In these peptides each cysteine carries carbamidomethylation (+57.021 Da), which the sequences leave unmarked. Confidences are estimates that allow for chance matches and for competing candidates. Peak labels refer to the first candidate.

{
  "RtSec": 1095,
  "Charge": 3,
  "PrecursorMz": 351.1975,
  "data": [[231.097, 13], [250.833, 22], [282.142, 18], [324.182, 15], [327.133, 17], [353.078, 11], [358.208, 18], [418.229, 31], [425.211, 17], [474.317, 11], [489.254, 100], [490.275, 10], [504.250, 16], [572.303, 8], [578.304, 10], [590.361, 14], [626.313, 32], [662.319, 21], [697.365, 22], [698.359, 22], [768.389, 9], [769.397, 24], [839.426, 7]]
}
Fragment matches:
mz,ion
489.25,y4
626.31,y5
768.39,y7
839.43,y8
Likeliest peptide: IVAAAHAGWR - very strong
Molecular formula: C48H74N16O11 | Calculated monoisotopic mass: 1050.5723 Da | Precursor mass error: -1.5 ppm | Share of listed intensity explained: 32% | Backbone bonds with an ion: 4 of 9 | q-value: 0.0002 | Species: Caulobacter vibrioides | Precursor neutral mass: 1050.571 Da

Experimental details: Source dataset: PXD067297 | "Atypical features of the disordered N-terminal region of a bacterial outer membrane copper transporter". Source organism: Caulobacter vibrioides NA1000. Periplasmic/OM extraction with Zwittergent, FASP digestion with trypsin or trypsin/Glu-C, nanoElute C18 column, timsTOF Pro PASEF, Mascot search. Sample details: strain: NA1000; medium: PYE. Digestion was done with trypsin. The mass spectrometer was timsTOF Pro.